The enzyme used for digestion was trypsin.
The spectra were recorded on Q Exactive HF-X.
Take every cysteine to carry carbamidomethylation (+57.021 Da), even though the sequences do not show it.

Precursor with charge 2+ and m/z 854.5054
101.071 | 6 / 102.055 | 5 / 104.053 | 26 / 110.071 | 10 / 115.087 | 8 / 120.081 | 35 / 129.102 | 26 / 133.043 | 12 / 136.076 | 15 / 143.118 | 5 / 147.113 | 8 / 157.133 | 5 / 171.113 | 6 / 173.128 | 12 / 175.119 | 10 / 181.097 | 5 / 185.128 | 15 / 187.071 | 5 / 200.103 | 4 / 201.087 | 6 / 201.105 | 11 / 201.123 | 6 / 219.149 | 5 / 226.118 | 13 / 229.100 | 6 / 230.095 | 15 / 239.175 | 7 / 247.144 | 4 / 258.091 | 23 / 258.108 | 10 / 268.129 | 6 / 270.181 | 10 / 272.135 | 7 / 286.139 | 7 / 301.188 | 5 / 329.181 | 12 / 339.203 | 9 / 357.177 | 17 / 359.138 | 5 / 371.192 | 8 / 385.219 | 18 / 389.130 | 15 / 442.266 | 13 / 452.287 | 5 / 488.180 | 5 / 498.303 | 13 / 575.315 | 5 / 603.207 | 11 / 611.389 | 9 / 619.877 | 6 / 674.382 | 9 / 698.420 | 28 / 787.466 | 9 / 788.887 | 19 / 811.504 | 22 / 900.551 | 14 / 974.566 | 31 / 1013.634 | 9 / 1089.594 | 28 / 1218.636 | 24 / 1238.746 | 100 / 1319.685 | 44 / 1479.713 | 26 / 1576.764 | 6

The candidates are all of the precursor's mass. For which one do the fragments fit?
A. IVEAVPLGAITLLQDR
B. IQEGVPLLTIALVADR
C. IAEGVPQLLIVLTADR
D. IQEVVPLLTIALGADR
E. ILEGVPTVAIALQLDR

Answer: C
Compare the matched b and y ions: 1 for A, 2 for B, 10 for C, 4 for D and 1 for E.

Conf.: 99%
Peaks accounted for: y11 = 1238.746 | int AEGV = 357.177 | b2 = 185.128 | y8 = 900.551 | y8-NH3^2+ = 442.266 | y1 = 175.119 | int AEG = 258.108 | y7 = 787.466 | y6 = 674.382 | int PQL = 339.203 | y9 = 1013.634 | b4 = 371.192 | y2-H2O = 272.135 | int EGV = 286.139 | int EGV-H2O = 268.129 | Imm-Q = 101.071 | y11^2+ = 619.877 | a2 = 157.133 | Imm-E = 102.055 | int PQLL = 452.287 | y5 = 575.315